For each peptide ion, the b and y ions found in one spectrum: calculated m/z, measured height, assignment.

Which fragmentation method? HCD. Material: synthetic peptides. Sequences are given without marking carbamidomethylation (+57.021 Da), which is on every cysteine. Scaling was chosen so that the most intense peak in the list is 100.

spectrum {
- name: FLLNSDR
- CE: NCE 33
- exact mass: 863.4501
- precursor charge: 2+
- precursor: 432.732
m/e, Intensity [%], assignment
175.119, 54, y1
261.160, 15, b2
290.146, 2, y2
377.178, 9, y3
491.221, 37, y4
604.305, 100, y5
717.389, 19, y6
}

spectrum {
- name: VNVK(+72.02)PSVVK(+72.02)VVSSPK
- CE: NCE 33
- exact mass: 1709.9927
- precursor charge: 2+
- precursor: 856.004
m/e, Intensity [%], assignment
147.113, 6, y1
214.119, 60, b2
244.166, 10, y2
313.187, 26, b3
331.198, 3, y3
513.303, 8, b4
517.298, 5, y5
599.856, 4, y11 2+
616.366, 8, y6
699.914, 5, y12 2+
816.483, 6, y7
915.551, 7, y8
1014.619, 4, y9
1101.651, 7, y10
1198.704, 100, y11
1398.820, 7, y12
1497.889, 3, y13
}

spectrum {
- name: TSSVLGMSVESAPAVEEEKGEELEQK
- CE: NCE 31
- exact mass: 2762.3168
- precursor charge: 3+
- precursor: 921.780
m/e, Intensity [%], assignment
147.113, 43, y1
189.087, 19, b2
259.153, 10, y4 2+
275.171, 41, y2
276.119, 62, b3
375.187, 63, b4
404.214, 30, y3
488.271, 29, b5
517.298, 8, y4
674.317, 5, y11 2+
676.333, 10, b7
723.852, 9, y12 2+
763.365, 18, b8
775.383, 7, y6
807.896, 95, y14 2+
832.405, 29, y7
843.415, 24, y15 2+
862.434, 9, b9
886.931, 32, y16 2+
951.452, 47, y17 2+
960.500, 19, y8
1000.987, 20, y18 2+
1044.503, 73, y19 2+
1089.542, 9, y9
1110.023, 25, y20 2+
1138.534, 100, y21 2+
1180.562, 2, b23 2+
1195.076, 26, y22 2+
1218.585, 10, y10
1288.126, 3, y24 2+
1347.627, 51, y11
1446.696, 21, y12
1614.786, 85, y14
1685.823, 2, y15
1772.855, 10, y16
1901.897, 5, y17
}

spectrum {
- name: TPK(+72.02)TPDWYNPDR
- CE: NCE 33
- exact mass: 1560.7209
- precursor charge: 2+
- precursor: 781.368
m/e, Intensity [%], assignment
175.119, 27, y1
199.108, 5, b2
290.146, 1, y2
387.199, 10, y3
399.224, 31, b3
500.271, 15, b4
501.242, 7, y4
531.736, 3, y8 2+
664.305, 7, y5
712.351, 2, b6
730.844, 11, y11 2+
850.384, 33, y6
965.411, 7, y7
1062.464, 100, y8
1163.512, 41, y9
1363.628, 18, y10
}

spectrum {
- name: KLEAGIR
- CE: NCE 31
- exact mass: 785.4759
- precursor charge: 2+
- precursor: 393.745
m/e, Intensity [%], assignment
175.119, 15, y1
242.186, 8, b2
273.156, 1, y5 2+
288.203, 1, y2
329.698, 1, y6 2+
345.224, 9, y3
371.229, 5, b3
416.262, 33, y4
442.266, 1, b4
499.287, 1, b5
545.304, 96, y5
612.372, 2, b6
658.388, 100, y6
}

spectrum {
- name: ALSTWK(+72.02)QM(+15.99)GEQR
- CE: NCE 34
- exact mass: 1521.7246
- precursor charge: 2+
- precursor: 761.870
m/e, Intensity [%], assignment
175.119, 100, y1
185.128, 46, b2
272.160, 13, b3
303.178, 38, y2
489.242, 24, y4
636.277, 25, y5
764.336, 54, y6
887.462, 19, b7
964.452, 52, y7
1150.531, 37, y8
1338.611, 19, y10
}

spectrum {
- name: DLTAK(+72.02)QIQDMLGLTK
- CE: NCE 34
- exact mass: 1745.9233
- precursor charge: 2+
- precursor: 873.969
m/e, Intensity [%], assignment
147.113, 30, y1
229.118, 78, b2
248.160, 55, y2
330.166, 47, b3
361.245, 18, y3
401.203, 13, b4
418.266, 100, y4
531.350, 33, y5
601.319, 21, b5
662.391, 34, y6
673.871, 8, y11 2+
729.378, 11, b6
777.417, 52, y7
842.462, 7, b7
905.476, 69, y8
1018.560, 100, y9
1146.619, 96, y10
1346.735, 55, y11
1417.772, 36, y12
1518.820, 8, y13
}

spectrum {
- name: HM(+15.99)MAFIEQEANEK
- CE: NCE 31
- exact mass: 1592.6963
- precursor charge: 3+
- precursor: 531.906
m/e, Intensity [%], assignment
147.113, 45, y1
244.093, 24, b4 2+
285.102, 19, b2
374.169, 14, b6 2+
390.198, 44, y3
416.142, 6, b3
424.193, 3, y7 2+
461.235, 47, y4
487.179, 53, b4
589.788, 3, y10 2+
590.278, 44, y5
634.248, 100, b5
659.781, 5, b11 2+
718.337, 33, y6
747.332, 39, b6
847.379, 22, y7
876.374, 12, b7
960.463, 3, y8
}

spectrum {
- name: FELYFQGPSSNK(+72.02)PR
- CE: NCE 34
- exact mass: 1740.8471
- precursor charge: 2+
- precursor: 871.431
m/e, Intensity [%], assignment
175.119, 10, y1
272.172, 16, y2
277.118, 86, b2
390.202, 34, b3
429.227, 2, y7 2+
457.738, 1, y8 2+
472.288, 5, y3
553.266, 5, b4
586.331, 5, y4
673.363, 7, y5
760.395, 2, y6
857.448, 45, y7
914.469, 100, y8
1042.528, 49, y9
1189.596, 51, y10
1352.659, 19, y11
1465.743, 5, y12
}

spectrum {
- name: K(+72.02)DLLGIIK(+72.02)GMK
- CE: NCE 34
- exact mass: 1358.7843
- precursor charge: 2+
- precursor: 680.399
m/e, Intensity [%], assignment
147.113, 14, y1
316.150, 90, b2
335.175, 29, y3
429.234, 84, b3
535.291, 44, y4
599.340, 6, b5
648.375, 37, y5
761.459, 6, y6
818.480, 100, y7
931.565, 55, y8
1044.649, 31, y9
1159.676, 19, y10
}

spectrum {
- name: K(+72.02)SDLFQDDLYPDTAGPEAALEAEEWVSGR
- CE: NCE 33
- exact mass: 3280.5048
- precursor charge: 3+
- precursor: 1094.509
m/e, Intensity [%], assignment
175.119, 72, y1
232.140, 35, y2
319.172, 71, y3
862.405, 44, y7
933.442, 100, y8
1062.485, 76, y9
1175.569, 47, y10
1246.606, 71, y11
1600.760, 42, y15
}

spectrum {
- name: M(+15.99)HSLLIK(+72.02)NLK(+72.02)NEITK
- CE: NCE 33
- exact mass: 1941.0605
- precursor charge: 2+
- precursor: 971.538
m/e, Intensity [%], assignment
147.113, 36, y1
248.160, 37, y2
285.102, 100, b2
361.245, 8, y3
372.134, 36, b3
485.218, 28, b4
490.287, 17, y4
516.290, 7, y8 2+
598.302, 39, b5
604.330, 35, y5
711.386, 23, b6
804.446, 32, y6
911.502, 13, b7
917.530, 25, y7
1025.545, 11, b8
1031.573, 35, y8
1138.629, 12, b9
1231.689, 53, y9
1344.773, 35, y10
1457.857, 29, y11
1570.941, 22, y12
1657.974, 29, y13
}